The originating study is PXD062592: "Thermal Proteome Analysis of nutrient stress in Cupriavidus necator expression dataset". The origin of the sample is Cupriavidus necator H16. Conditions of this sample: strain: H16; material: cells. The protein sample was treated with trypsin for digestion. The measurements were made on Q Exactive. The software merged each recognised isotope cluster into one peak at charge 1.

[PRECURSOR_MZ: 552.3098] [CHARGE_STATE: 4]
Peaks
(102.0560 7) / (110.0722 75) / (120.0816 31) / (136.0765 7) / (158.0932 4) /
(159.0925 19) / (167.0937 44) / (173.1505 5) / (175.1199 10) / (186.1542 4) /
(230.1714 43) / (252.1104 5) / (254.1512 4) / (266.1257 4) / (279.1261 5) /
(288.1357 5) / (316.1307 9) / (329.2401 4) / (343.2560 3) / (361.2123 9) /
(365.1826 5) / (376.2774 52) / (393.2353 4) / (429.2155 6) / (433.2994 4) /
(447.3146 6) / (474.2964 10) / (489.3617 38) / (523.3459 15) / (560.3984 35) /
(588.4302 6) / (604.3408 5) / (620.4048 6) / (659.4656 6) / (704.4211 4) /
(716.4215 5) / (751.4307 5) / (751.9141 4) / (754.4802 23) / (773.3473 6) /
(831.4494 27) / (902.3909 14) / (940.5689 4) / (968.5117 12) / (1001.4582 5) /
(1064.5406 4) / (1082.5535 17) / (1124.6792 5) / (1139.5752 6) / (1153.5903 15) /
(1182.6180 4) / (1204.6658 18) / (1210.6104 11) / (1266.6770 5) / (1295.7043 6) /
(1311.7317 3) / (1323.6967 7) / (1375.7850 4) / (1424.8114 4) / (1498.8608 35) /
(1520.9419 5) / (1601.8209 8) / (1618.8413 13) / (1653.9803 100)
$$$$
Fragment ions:
376.2774  y1 +K[TMT6plex]
489.3617  y2 +L
560.3984  y3 +A
754.4802  y4 +H[Carbamidomethyl]
940.5689  y5 +W
1124.6792  y7 +AL
1375.7850  y9 +HN
361.2123  b1 +[TMT6plex]-M
474.2964  b2 +I
716.4215  b4 +EL
831.4494  b5 +D
968.5117  b6 +H
1082.5535  b7 +N
1153.5903  b8 +A
1266.6770  b9 +L
1064.5406  b7-18
252.1104  HN internal
266.1257  H[Carbamidomethyl]A internal
102.0560  E immonium
110.0722  H immonium
159.0925  W immonium
230.1714  intact tag
Leading candidate: [TMT6plex]-MIELDHNALWH[Carbamidomethyl]ALK[TMT6plex] - fairly high
Mods: a TMT 6/10/11-plex tag on the N-terminus, carbamidomethylation on H11 and a TMT 6/10/11-plex tag on K14; Protein's organism: Cupriavidus necator; Precursor neutral mass: 2205.210 Da